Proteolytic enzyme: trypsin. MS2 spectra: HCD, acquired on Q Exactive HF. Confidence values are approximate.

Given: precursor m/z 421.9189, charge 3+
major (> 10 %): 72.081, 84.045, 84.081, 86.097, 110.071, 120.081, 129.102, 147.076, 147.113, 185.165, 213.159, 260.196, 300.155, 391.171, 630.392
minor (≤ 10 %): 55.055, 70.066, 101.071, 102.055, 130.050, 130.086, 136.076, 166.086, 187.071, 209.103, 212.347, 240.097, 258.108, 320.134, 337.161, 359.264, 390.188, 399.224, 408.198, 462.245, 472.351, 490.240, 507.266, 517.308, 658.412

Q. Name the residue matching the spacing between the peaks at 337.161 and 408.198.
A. It works out to 71.037, which fits alanine (A) (residue mass 71.037).

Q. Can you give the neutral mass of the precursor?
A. With 1.00728 as the proton mass, (m/z − 1.00728) × 3 = 1262.735 Da.

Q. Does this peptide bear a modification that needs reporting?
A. None.

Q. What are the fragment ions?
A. [(147.113, "y1"), (260.196, "y2"), (359.264, "y3"), (472.351, "y4"), (658.412, "y6"), (337.161, "b3"), (408.198, "b4"), (507.266, "b5"), (129.102, "y1-18"), (130.086, "y1-17"), (320.134, "b3-17"), (390.188, "b4-18"), (391.171, "b4-17"), (490.240, "b5-17"), (101.071, "a1"), (185.165, "int(LV-28)"), (187.071, "int(GE)"), (209.103, "int(AH)"), (213.159, "int(LV)"), (300.155, "int(GEL)"), (399.224, "int(VGEL)"), (72.081, "Imm-V"), (84.045, "Imm-E-18"), (84.081, "Imm-K-17"), (86.097, "Imm-L/I"), (102.055, "Imm-E"), (110.071, "Imm-H")]

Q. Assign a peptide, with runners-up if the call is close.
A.
1) QAHAVVGELVLK, 99%

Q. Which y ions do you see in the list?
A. y1, y2, y3, y4 and y6.

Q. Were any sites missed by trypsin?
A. There are none.